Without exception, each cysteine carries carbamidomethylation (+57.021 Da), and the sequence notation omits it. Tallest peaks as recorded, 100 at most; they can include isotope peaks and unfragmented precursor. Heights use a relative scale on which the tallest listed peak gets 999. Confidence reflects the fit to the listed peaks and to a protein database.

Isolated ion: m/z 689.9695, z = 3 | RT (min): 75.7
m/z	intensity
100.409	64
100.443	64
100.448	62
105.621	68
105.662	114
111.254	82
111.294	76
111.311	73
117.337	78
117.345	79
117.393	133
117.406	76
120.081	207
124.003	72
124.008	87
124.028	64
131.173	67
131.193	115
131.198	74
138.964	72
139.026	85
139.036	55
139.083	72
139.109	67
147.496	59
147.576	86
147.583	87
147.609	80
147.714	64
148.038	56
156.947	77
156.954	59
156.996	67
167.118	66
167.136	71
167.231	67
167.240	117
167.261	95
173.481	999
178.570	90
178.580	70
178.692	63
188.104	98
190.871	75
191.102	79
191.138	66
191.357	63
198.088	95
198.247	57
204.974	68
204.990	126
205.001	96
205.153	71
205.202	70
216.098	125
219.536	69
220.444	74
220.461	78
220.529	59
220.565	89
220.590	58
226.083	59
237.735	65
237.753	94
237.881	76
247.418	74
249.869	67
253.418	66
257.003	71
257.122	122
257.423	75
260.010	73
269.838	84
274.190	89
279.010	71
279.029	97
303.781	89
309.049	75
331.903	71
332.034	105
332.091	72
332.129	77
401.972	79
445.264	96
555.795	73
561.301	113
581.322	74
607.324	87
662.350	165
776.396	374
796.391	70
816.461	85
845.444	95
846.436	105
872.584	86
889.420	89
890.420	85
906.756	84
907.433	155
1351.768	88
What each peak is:
776.396 y7
120.081 Imm-F
662.350 y6
907.433 y8
216.098 b2
561.301 y5
188.104 a2
198.088 b2-H2O
889.420 y8-H2O
274.190 y2
890.420 y8-H2O isotope
Possible peptides:
  NTYGTGCFM(ox)LMNTGTEVR	0.90
Modified residues: oxidation on M9
Cleavages seen: 6 of 17
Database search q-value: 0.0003
Protein: Glycerol kinase (glpK, Q726H4)
Position in protein: 261-278
Species: Nitratidesulfovibrio vulgaris
Neutral mass: 2066.887 Da
Residues the ladder does not order: N1-T2, Y3-L10, G14-E16, V17-R18

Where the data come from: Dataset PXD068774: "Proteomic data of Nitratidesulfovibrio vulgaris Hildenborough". The specimen is from Nitratidesulfovibrio vulgaris str. Hildenborough. The sample: strain: Hildenborough DSM 644; material: whole cell pellet; treatment: no sulfamethoxazole; dose: 0 µM; medium: hydrogen, acetate, sulfate; time: day 31, late stationary phase; extract: tryptic digest of crude extract. The digestion used trypsin. Run on Orbitrap Fusion, fragmented with HCD.